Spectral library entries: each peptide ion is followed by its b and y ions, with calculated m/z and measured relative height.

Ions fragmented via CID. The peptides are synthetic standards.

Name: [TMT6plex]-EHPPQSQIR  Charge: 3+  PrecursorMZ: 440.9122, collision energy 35
(175.12,2) y1
(248.64,3) b2^2
(359.21,5) b1
(364.71,9) y6^2
(409.72,4) b5^2
(413.23,100) y7^2
(416.26,1) y3
(496.27,42) b2
(503.29,4) y4
(517.27,2) b7^2
(573.81,3) b8^2
(631.35,3) y5
(728.40,6) y6
(825.46,1) y7

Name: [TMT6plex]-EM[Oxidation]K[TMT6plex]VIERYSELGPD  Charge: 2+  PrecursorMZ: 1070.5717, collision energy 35
(359.21,5) b1
(401.20,2) y4
(506.25,2) b2
(530.25,2) y5
(617.28,2) y6
(639.32,3) y11^2
(680.90,7) b7^2
(762.44,8) b8^2
(780.34,5) y7
(805.95,8) b9^2
(817.95,8) y12^2
(863.51,8) b3
(870.47,100) b10^2
(891.47,23) y13^2
(927.02,89) b11^2
(936.44,57) y8
(955.53,82) b12^2
(962.57,15) b4
(1004.05,67) b13^2
(1178.57,18) y10
(1204.70,23) b6
(1277.64,11) y11
(1360.80,5) b7
(1610.90,2) b9
(1634.90,5) y12
(1739.94,2) b10
(1781.93,2) y13

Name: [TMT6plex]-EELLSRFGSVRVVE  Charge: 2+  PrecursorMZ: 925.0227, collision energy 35
(359.21,13) b1
(488.26,21) b2
(502.30,5) y4
(581.33,2) b8^2
(601.34,20) b3
(624.86,5) y11^2
(674.38,8) b10^2
(681.40,39) y12^2
(688.40,3) y6
(714.42,18) b4
(745.42,16) y7
(745.92,100) y13^2
(752.43,74) b11^2
(801.46,38) b5
(851.50,93) b13^2
(892.49,36) y8
(957.56,8) b6
(1048.59,2) y9
(1104.63,5) b7
(1135.62,3) y10
(1161.65,3) b8
(1248.71,3) y11
(1347.75,3) b10
(1361.79,7) y12
(1490.83,3) y13
(1602.92,2) b12

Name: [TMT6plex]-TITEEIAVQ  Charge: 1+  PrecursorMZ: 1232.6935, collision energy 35
(444.30,2) b2
(545.35,2) b3
(674.39,8) b4
(803.43,34) b5
(916.52,49) b6
(987.56,74) b7
(1086.62,100) b8

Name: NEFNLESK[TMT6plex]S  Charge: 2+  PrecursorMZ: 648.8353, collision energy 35
(244.09,5) b2
(391.16,9) b3
(463.31,11) y2
(505.20,7) b4
(527.29,11) y7^2
(550.34,27) y3
(591.81,3) y8^2
(596.31,100) b8^2
(618.29,20) b5
(679.38,29) y4
(747.33,10) b6
(792.47,11) y5
(834.36,3) b7
(906.51,14) y6
(1053.58,9) y7

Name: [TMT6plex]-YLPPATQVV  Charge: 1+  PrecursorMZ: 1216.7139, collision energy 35
(393.23,5) b1
(506.32,22) b2
(603.37,4) b3
(614.35,2) y6
(711.40,100) y7
(771.46,9) b5
(824.49,14) y8
(872.51,13) b6
(1000.57,21) b7
(1099.63,45) b8

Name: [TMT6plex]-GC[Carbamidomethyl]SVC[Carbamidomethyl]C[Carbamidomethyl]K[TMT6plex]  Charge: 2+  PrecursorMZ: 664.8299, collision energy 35
(287.19,21) b1
(376.28,40) y1
(398.21,3) y4^2
(441.72,2) y5^2
(447.22,24) b2
(534.25,58) b3
(536.31,55) y2
(633.32,90) b4
(696.34,100) y3
(793.35,37) b5
(795.41,44) y4
(882.44,52) y5
(953.38,25) b6
(1042.47,29) y6

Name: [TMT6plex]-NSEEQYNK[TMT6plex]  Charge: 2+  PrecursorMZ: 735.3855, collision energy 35
(344.21,45) b1
(376.28,44) y1
(431.25,38) b2
(455.75,3) y5^2
(490.32,65) y2
(520.27,3) y6^2
(560.29,100) b3
(653.38,76) y3
(689.33,87) b4
(781.44,76) y4
(817.39,83) b5
(910.48,82) y5
(980.45,61) b6
(1039.53,33) y6
(1094.50,47) b7
(1126.56,61) y7

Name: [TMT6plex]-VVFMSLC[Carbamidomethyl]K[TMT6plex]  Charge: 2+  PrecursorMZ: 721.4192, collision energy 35
(329.24,67) b1
(376.28,22) y1
(428.31,64) b2
(536.31,49) y2
(575.38,59) b3
(649.39,27) y3
(706.42,28) b4
(736.42,67) y4
(793.45,30) b5
(867.46,63) y5
(906.53,16) b6
(1014.53,100) y6
(1066.56,12) b7
(1113.60,100) y7

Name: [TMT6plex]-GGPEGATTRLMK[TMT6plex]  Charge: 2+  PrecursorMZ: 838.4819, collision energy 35
(287.19,8) b1
(344.21,14) b2
(376.28,41) y1
(441.27,3) b3
(489.80,6) y6^2
(507.32,8) y2
(528.79,16) b9^2
(553.83,100) y8^2
(570.31,57) b4
(585.33,8) b10^2
(618.35,3) y9^2
(620.40,18) y3
(627.33,8) b5
(650.85,17) b11^2
(666.88,14) y10^2
(695.39,18) y11^2
(698.37,13) b6
(776.50,12) y4
(799.41,16) b7
(877.55,9) y5
(900.46,6) b8
(978.60,9) y6
(1049.63,8) y7
(1056.56,12) b9
(1106.66,50) y8
(1169.65,7) b10
(1235.70,2) y9
(1300.69,37) b11
(1332.75,14) y10
(1389.77,7) y11

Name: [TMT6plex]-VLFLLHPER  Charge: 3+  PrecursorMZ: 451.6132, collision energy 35
(175.12,9) y1
(269.64,29) y4^2
(304.16,1) y2
(326.18,6) y5^2
(329.24,1) b1
(382.72,1) y6^2
(401.21,100) y3
(476.81,19) b6^2
(512.80,1) y8^2
(538.27,43) y4
(589.39,32) b3
(651.36,13) y5
(702.48,44) b4
(764.44,1) y6
(815.56,55) b5

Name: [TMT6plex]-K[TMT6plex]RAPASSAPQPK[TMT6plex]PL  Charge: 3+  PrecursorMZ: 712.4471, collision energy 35
(229.15,5) y2
(294.22,2) b1^2
(372.27,11) b2^2
(407.79,5) b3^2
(454.79,7) y6^2
(456.31,5) b4^2
(491.83,5) b5^2
(535.35,7) b6^2
(577.34,5) y9^2
(578.86,34) b7^2
(586.41,16) y3
(587.43,23) b1
(614.38,59) b8^2
(661.39,14) y11^2
(662.91,23) b9^2
(683.47,100) y4
(696.91,20) y12^2
(726.94,66) b10^2
(743.53,5) b2
(774.96,18) y13^2
(775.46,20) b11^2
(811.52,2) y5
(908.58,41) y6
(911.62,7) b4
(954.09,45) b12^2
(979.61,9) y7
(982.66,27) b5
(1066.65,2) y8
(1153.68,2) y9
(1156.72,2) b7
(1227.76,20) b8
(1321.77,5) y11
(1392.80,5) y12
(1452.87,7) b10

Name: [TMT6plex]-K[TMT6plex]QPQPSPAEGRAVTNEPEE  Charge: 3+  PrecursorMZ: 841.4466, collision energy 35
(294.22,4) b1^2
(358.25,17) b2^2
(406.77,6) b3^2
(470.80,90) b4^2
(503.20,21) y4
(519.33,4) b5^2
(562.85,50) b6^2
(587.43,12) b1
(611.37,2) b7^2
(617.24,4) y5
(646.89,12) b8^2
(651.30,2) y12^2
(699.83,4) y13^2
(711.41,35) b9^2
(715.49,21) b2
(718.29,6) y6
(739.92,27) b10^2
(791.87,6) y15^2
(812.54,8) b3
(817.36,4) y7
(853.49,4) b12^2
(855.90,2) y16^2
(903.03,23) b13^2
(904.43,12) y17^2
(940.60,23) b4
(953.55,13) b14^2
(968.46,2) y18^2
(1010.57,100) b15^2
(1044.50,2) y9
(1101.52,17) y10
(1123.62,29) b17^2
(1124.68,29) b6
(1230.56,4) y11
(1398.65,17) y13
(1582.73,17) y15